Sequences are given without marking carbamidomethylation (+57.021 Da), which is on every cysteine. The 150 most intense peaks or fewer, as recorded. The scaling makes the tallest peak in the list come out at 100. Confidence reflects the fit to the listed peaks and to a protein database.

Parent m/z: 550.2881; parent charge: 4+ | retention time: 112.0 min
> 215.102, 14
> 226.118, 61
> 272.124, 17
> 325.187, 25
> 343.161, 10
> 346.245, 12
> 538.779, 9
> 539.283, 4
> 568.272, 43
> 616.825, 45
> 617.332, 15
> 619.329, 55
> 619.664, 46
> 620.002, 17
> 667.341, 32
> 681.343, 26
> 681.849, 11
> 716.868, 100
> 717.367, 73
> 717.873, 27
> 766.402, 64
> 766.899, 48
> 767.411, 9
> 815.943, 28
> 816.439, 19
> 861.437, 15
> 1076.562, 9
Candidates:
#1 VDGAPQVVAEGVSKEAAEDAKK (confidence 99%)
Calculated monoisotopic mass: 2197.1226 Da
Error: +0.3 ppm
Share of listed intensity explained: 94%
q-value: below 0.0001
Order not shown by the fragments: V1-D2, P5-Q6, G11-V12, S13-K14, E15-D19, A20-K22
Assigned peaks:
* 716.868 = y14^2
* 717.367 = y14^2 iso1
* 766.402 = b8
* 226.118 = internal-PQ
* 619.329 = y18^3
* 619.664 = y18^3 iso1
* 616.825 = y12^2
* 568.272 = b6
* 667.341 = b7
* 815.943 = y16^2
* 717.873 = y14^2 iso2
* 681.343 = y13^2
* 325.187 = internal-PQV
* 816.439 = y16^2 iso1
* 272.124 = b3
* 620.002 = y18^3 iso2
* 617.332 = y12^2 iso1
* 861.437 = y8
* 215.102 = b2
* 346.245 = y3
* 681.849 = y13^2 iso1
* 343.161 = b4
* 1076.562 = y10
* 767.411 = b8 iso1
* 538.779 = y10^2
* 539.283 = y10^2 iso1

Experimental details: The sample was prepared from Pseudomonas putida KT2440. Conditions of this sample: strain: PaW85 (KT2440 isogenic); material: whole cells; genotype: rluA deletion; medium: M9 glucose + casamino acids; time: mid-log phase. The peptides result from digestion with trypsin. For these measurements the instrument was LTQ Orbitrap XL.